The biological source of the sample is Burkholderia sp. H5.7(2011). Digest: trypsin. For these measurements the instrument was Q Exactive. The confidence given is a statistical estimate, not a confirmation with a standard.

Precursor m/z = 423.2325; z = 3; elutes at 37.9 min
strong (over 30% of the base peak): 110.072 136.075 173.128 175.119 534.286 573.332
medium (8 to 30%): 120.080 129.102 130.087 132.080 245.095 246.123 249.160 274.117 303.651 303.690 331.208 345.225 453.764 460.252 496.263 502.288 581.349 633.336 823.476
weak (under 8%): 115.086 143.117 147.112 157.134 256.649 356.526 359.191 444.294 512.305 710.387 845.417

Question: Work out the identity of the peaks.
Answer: [(175.119, "y1 +R"), (331.208, "y3 +GV"), (444.294, "y4 +L"), (581.349, "y5 +H"), (710.387, "y6 +E"), (823.476, "y7 +L"), (534.286, "y9 2+ +PM(ox)"), (356.526, "y9 3+"), (502.288, "y9-CH4SO 2+"), (173.128, "a2"), (110.072, "Imm-H")]

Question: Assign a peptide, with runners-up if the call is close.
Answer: SLPM(ox)LEHLGVR
Estimated probability: 0.99
Alternatives: none